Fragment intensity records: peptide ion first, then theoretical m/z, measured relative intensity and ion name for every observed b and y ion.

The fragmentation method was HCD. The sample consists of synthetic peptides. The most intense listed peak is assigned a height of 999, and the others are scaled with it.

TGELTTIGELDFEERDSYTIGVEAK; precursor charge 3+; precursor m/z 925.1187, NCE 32
* 147.113 = 330 y1
* 159.076 = 519 b2
* 218.150 = 356 y2
* 288.119 = 999 b3
* 347.193 = 150 y3
* 401.203 = 169 b4
* 502.251 = 129 b5
* 503.282 = 374 y5
* 616.366 = 113 y6
* 684.344 = 171 y12 2+
* 822.399 = 166 y14 2+
* 936.455 = 223 y16 2+
* 967.509 = 158 y9
* 1029.487 = 808 y18 2+
* 1086.029 = 262 y19 2+
* 1136.553 = 227 y20 2+
* 1187.076 = 393 y21 2+
* 1238.638 = 174 y11
* 1243.619 = 120 y22 2+

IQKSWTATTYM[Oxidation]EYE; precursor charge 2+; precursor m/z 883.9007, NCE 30
* 148.060 = 572 y1
* 242.150 = 830 b2
* 311.124 = 999 y2
* 370.245 = 161 b3
* 457.277 = 232 b4
* 509.272 = 91 b9 2+
* 587.202 = 426 y4
* 643.356 = 189 b5
* 728.842 = 157 b12 2+
* 744.404 = 226 b6
* 750.265 = 157 y5
* 815.441 = 259 b7
* 916.489 = 187 b8
* 952.360 = 139 y7
* 1017.536 = 216 b9
* 1180.600 = 185 b10
* 1456.678 = 185 b12

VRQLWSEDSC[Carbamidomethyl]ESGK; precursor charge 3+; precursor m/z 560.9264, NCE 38
* 147.113 = 252 y1
* 192.621 = 24 b3 2+
* 204.134 = 210 y2
* 256.177 = 216 b2
* 291.166 = 582 y3
* 334.139 = 28 y6 2+
* 342.203 = 129 b5 2+
* 384.235 = 466 b3
* 385.719 = 68 b6 2+
* 420.209 = 210 y4
* 497.319 = 999 b4
* 551.270 = 20 b9 2+
* 580.240 = 265 y5
* 649.272 = 22 y11 2+
* 667.272 = 466 y6
* 683.399 = 381 b5
* 770.431 = 155 b6
* 782.299 = 491 y7
* 899.473 = 66 b7
* 911.341 = 157 y8
* 998.373 = 299 y9
* 1014.500 = 76 b8

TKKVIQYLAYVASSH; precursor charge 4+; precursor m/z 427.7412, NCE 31
* 156.077 = 999 y1
* 230.150 = 52 b2
* 243.109 = 201 y2
* 250.627 = 34 y5 2+
* 330.141 = 263 y3
* 401.178 = 624 y4
* 431.263 = 27 b7 2+
* 487.805 = 35 b8 2+
* 500.246 = 142 y5
* 523.324 = 118 b9 2+
* 604.856 = 37 b10 2+
* 626.322 = 32 y11 2+
* 663.310 = 25 y6
* 861.519 = 50 b7
* 1045.641 = 105 b9

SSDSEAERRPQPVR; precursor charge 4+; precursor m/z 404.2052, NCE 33
* 175.071 = 111 b2
* 175.119 = 78 y1
* 186.124 = 8 y3 2+
* 303.523 = 109 y7 3+
* 370.216 = 112 y9 3+
* 371.240 = 34 y3
* 376.730 = 15 y6 2+
* 413.230 = 29 y10 3+
* 442.241 = 677 y11 3+
* 454.780 = 32 y7 2+
* 480.583 = 999 y12 3+
* 509.594 = 924 y13 3+
* 554.820 = 8 y9 2+
* 596.352 = 68 y5

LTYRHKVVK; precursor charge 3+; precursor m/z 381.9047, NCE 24
* 147.113 = 100 y1
* 215.139 = 50 b2
* 246.181 = 49 y2
* 345.250 = 55 y3
* 400.232 = 128 b6 2+
* 449.767 = 78 b7 2+
* 465.288 = 488 y7 2+
* 499.301 = 126 b8 2+
* 515.811 = 999 y8 2+

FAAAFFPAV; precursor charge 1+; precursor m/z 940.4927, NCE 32
* 189.123 = 61 y2
* 219.113 = 179 b2
* 286.176 = 999 y3
* 290.150 = 527 b3
* 361.187 = 519 b4
* 433.245 = 437 y4
* 508.255 = 463 b5
* 655.324 = 77 b6

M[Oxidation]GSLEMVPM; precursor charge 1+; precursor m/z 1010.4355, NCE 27
* 205.064 = 146 b2
* 247.111 = 192 y2
* 292.096 = 114 b3
* 405.180 = 101 b4
* 534.223 = 505 b5
* 665.263 = 999 b6
* 764.332 = 910 b7

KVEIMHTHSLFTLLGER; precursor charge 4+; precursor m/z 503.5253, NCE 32
* 175.119 = 221 y1
* 228.171 = 30 b2
* 237.637 = 88 y4 2+
* 304.162 = 43 y2
* 355.183 = 10 b9 3+
* 357.213 = 25 b3
* 361.183 = 995 y3
* 392.878 = 13 b10 3+
* 470.297 = 13 b4
* 474.267 = 999 y4
* 475.583 = 27 b12 3+
* 488.755 = 70 b8 2+
* 532.271 = 175 b9 2+
* 587.351 = 258 y5
* 588.813 = 284 b10 2+
* 601.338 = 12 b5
* 662.348 = 197 b11 2+
* 688.399 = 155 y6
* 712.871 = 174 b12 2+
* 738.397 = 39 b6
* 769.413 = 42 b13 2+
* 835.467 = 46 y7
* 976.503 = 37 b8